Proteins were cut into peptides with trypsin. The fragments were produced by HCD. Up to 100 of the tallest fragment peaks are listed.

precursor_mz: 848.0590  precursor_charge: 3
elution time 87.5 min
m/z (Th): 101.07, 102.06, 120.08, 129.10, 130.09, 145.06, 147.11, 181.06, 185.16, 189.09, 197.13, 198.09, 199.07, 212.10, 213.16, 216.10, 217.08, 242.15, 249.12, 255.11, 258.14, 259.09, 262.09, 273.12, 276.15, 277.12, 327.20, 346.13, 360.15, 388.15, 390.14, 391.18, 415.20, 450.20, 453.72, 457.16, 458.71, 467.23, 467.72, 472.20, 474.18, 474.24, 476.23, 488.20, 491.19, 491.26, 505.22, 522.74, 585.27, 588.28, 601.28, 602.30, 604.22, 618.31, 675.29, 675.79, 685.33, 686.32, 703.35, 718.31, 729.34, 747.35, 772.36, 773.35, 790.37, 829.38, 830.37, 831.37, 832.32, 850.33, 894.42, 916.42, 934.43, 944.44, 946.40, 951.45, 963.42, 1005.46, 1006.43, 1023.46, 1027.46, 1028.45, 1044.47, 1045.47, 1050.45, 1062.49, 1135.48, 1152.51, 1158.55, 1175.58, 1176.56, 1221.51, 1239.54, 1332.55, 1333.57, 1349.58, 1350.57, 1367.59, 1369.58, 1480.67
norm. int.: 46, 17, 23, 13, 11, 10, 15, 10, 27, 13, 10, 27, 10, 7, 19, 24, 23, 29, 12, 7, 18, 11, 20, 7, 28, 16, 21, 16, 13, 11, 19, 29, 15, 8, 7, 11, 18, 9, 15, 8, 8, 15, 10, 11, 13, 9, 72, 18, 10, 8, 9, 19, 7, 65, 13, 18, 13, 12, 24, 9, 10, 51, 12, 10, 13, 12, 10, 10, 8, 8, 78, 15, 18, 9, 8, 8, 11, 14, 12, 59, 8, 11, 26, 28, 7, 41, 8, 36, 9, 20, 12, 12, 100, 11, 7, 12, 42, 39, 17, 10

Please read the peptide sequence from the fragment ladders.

The precursor sits at m/z 848.0590 with charge 3+, so the neutral mass is 2541.155 Da.

y series, read from the C-terminus, starting from water plus a proton (19.018):
y1 147.11: +128.09 = K
y2 276.15: +129.04 = E
y3 391.18: +115.03 = D
y4 505.22: +114.04 = N
y5 618.31: +113.09 = L/I
y6 747.35: +129.04 = E
y7 894.42: +147.07 = F
y8 1023.46: +129.04 = E
y9 1152.51: +129.05 = E
y10 1239.54: +87.03 = S
y11 1367.59: +128.05 = Q
y12 1480.67: +113.08 = L/I
Delta (MH+ - last y): 1061.49 = a gap (residues unknown)

The b ladder begins at 1.007 (a proton) and is read from the N-terminus:
b2 213.16: +212.15 = a gap that may be L/I + V (this step gives no order)
b3 327.20: +114.04 = N
b4 474.24: +147.04 = M(+15.99)
b5 602.30: +128.06 = Q
b6 703.35: +101.05 = T
b7 790.37: +87.02 = S
b9 934.43: +144.06 = a gap that may be G + S (this step gives no order)
b10 1062.49: +128.06 = Q
b11 1175.58: +113.09 = L/I

These steps get as far as <212.15>NM(ox)QTS<144.06>QLQSEEFELNDEK, leaving the gaps open. L is written for L/I.

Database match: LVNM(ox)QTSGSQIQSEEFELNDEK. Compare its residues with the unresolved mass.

Gap 212.15 -> LV (212.152)
Gap 144.06 -> GS (144.053)
Total: 2541.154 Da calculated, 2541.155 Da from the precursor.

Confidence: 0.99
Ion assignments: 101.07 (immonium Q), 102.06 (immonium E), 120.08 (immonium F), 129.10 (y1-H2O), 130.09 (y1-NH3), 145.06 (int. SG), 147.11 (y1), 185.16 (a2), 189.09 (int. TS), 198.09 (int. SQ-H2O), 199.07 (int. SE-H2O), 213.16 (b2), 216.10 (int. SQ), 217.08 (int. SE), 242.15 (int. QI), 249.12 (int. EF-CO), 255.11 (int. GSQ-H2O), 258.14 (y2-H2O), 259.09 (int. EE), 262.09 (int. NM(ox)), 273.12 (int. GSQ), 276.15 (y2), 277.12 (int. EF), 327.20 (b3), 346.13 (int. SEE), 360.15 (int. SGSQ), 390.14 (int. NM(ox)Q), 391.18 (y3), 472.20 (int. ELND), 474.18 (int. QSEE), 474.24 (b4), 488.20 (y4-NH3), 491.19 (int. NM(ox)QT), 505.22 (y4), 585.27 (b5-NH3), 601.28 (y5-NH3), 602.30 (b5), 618.31 (y5), 675.29 (y11-H2O²⁺), 675.79 (y11-NH3²⁺), 686.32 (b6-NH3), 703.35 (b6), 729.34 (y6-H2O), 747.35 (y6), 772.36 (b7-H2O), 773.35 (b7-NH3), 790.37 (b7), 829.38 (b8-H2O), 830.37 (b8-NH3), 831.37 (b8-NH3 13C), 894.42 (y7), 916.42 (b9-H2O), 934.43 (b9), 1005.46 (y8-H2O), 1006.43 (y8-NH3), 1023.46 (y8), 1044.47 (b10-H2O), 1045.47 (b10-NH3), 1062.49 (b10), 1135.48 (y9-NH3), 1152.51 (y9), 1158.55 (b11-NH3), 1175.58 (b11), 1239.54 (y10), 1349.58 (y11-H2O), 1350.57 (y11-NH3), 1367.59 (y11), 1480.67 (y12)